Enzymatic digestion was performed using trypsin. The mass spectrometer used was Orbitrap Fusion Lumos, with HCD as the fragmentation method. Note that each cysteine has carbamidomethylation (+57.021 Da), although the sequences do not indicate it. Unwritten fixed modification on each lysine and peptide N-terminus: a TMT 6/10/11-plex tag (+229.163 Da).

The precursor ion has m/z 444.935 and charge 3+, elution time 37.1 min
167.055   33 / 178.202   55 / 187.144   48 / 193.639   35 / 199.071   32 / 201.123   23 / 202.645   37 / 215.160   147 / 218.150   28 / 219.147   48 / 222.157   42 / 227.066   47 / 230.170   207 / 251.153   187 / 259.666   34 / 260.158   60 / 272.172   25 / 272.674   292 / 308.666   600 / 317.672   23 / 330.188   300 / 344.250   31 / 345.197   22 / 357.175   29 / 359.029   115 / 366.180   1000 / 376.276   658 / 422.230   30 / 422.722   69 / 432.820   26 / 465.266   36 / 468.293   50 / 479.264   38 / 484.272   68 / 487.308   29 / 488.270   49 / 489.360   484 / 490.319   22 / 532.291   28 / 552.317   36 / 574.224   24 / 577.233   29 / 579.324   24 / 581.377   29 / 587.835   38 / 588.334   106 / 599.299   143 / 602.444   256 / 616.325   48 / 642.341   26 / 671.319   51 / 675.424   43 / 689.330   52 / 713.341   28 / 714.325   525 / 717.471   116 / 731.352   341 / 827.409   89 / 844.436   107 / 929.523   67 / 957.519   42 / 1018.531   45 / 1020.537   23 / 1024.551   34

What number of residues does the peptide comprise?
Residues: 7.

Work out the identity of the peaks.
{"y(1)": 376.28, "y(2)": 489.36, "y(3)": 602.44, "y(4)": 717.47, "b(1)^2": 193.64, "b(2)^2": 251.15, "b(3)": 616.33, "b(3)^2": 308.67, "b(4)": 731.35, "b(4)^2": 366.18, "b(5)": 844.44, "b(5)^2": 422.72, "b(6)": 957.52, "b(6)^2": 479.26, "b(2)-NH3": 484.27, "b(3)-NH3": 599.30, "b(4)-H2O": 713.34, "b(4)-NH3": 714.33, "b(4)-H2O^2": 357.18, "b(5)-NH3": 827.41, "a(3)": 588.33, "a(6)": 929.52, "tag ion": 230.17}

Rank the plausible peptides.
RDDDIIK
ID confidence: almost certain, 99%

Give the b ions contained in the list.
b1, b2, b3, b4, b5 and b6.

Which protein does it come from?
Lipid droplet-associated hydrolase (Ldah, Q8BVA5), residues 252 to 258.

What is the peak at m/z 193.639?
m/z 193.639 is labelled b(1)^2, which refers to the first residue (R), charge 2+.

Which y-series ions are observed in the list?
y1, y2, y3 and y4.